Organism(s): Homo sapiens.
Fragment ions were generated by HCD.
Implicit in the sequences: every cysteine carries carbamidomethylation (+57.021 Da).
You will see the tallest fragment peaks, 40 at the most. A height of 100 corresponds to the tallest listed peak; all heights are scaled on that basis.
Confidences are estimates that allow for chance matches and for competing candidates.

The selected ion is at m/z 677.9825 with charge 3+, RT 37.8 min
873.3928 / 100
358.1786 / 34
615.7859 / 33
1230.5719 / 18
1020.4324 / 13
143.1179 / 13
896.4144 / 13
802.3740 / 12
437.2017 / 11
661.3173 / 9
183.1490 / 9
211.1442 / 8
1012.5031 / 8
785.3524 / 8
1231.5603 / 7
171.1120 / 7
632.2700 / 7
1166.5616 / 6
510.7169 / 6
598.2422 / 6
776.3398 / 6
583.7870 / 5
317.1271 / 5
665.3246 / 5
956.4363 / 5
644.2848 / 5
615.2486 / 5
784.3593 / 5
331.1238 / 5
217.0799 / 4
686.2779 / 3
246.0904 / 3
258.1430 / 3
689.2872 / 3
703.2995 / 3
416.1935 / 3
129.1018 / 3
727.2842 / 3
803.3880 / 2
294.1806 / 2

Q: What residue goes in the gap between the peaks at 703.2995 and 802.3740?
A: The separation is 99.0745, consistent with valine (V) at residue mass 99.0684.

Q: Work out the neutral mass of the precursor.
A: From (m/z − 1.00728) × 3 we get 2030.926 Da.

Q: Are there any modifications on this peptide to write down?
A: Yes (oxidation on M11).

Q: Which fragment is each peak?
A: 661.3173 is y5+, 776.3398 is y6+ +D, 873.3928 is y7+ +P, 437.2017 is y7++, 1020.4324 is y8+ +M(+15.99), 510.7169 is y8++, 1230.5719 is y10+ +PL, 615.7859 is y10++, 665.3246 is y11++ +V, 171.1120 is b2+ +GI, 258.1430 is b3+ +S, 632.2700 is b6+ +ENM, 703.2995 is b7+ +A, 802.3740 is b8+ +V, 1012.5031 is b10+ +PL, 129.1018 is y1-H2O+, 644.2848 is y5-NH3+, 956.4363 is y8-CH4SO+, 1166.5616 is y10-CH4SO+, 583.7870 is y10-CH4SO++, 615.2486 is b6-NH3+, 686.2779 is b7-NH3+, 784.3593 is b8-H2O+, 785.3524 is b8-NH3+, 143.1179 is a2+, 183.1490 is internal PL-CO, 211.1442 is internal PL, 217.0799 is internal SE, 246.0904 is internal NM, 317.1271 is internal NMA, 331.1238 is internal SEN, 358.1786 is internal PLM(+15.99), 416.1935 is internal NMAV, 598.2422 is internal PDQQE, 727.2842 is internal PDQQEE

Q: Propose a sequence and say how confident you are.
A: {"GISENMAVPLM(+15.99)PDQQEEK": "99%"}

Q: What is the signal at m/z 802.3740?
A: Assignment for m/z 802.3740: b8+, i.e. the first 8 residues (GISENMAV), charge 1+.

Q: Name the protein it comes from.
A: Kinesin-like protein KIF6 (KIF6, Q6ZMV9), residues 621 to 638.

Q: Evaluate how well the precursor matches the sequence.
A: The calculated m/z is 677.9836, so the error is -1.6 ppm.